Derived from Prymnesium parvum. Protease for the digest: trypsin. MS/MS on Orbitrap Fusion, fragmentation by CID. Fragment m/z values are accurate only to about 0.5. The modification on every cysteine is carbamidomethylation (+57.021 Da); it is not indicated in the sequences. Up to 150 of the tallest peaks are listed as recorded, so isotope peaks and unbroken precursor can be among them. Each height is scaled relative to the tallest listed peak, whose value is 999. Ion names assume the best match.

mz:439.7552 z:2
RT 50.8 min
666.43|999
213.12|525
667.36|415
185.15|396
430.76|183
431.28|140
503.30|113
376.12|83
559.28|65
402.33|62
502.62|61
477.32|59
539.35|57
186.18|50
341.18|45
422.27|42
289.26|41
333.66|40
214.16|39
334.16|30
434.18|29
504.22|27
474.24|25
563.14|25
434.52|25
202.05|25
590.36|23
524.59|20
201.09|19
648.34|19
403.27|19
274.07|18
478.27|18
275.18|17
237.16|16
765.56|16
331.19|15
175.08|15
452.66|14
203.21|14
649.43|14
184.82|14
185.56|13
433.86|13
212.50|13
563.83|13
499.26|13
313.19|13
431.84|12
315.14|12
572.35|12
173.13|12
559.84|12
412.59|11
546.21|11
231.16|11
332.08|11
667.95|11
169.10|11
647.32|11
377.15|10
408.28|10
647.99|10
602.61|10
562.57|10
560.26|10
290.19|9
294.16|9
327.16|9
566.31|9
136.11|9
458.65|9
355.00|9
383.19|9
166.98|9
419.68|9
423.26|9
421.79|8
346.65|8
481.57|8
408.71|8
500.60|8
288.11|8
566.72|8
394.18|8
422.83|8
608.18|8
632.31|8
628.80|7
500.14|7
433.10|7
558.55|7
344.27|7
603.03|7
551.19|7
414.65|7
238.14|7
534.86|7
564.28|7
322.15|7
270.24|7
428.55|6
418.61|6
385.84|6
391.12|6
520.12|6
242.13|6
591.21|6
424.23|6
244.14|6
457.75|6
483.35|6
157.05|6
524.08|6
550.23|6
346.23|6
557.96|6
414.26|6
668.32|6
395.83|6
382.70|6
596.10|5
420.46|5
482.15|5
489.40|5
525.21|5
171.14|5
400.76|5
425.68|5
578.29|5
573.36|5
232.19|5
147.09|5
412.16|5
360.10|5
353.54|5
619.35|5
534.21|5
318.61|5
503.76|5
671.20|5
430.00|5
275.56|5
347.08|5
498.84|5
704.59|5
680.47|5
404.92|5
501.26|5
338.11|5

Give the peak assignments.
289.26 (y2 +NR), 402.33 (y3 +L), 503.30 (y4 +T), 666.43 (y5 +Y), 333.66 (y5^2), 213.12 (b2 +LV), 376.12 (b3 +Y), 477.32 (b4 +T), 590.36 (b5 +L), 185.15 (a2), 430.76 (precursor-18^2), 377.15 (b3+i), 403.27 (y3+i), 478.27 (b4+i), 591.21 (b5+i), 667.36 (y5+i)

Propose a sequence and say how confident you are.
{"LVYTLNR": 0.99}

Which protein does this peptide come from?
DNA damage-binding protein 1 (AB1Y20_023502, A0AB34JEM3), residues 139 to 145.

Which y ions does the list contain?
y2, y3, y4 and y5.

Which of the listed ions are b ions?
b2, b3, b4 and b5.

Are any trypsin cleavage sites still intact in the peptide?
None.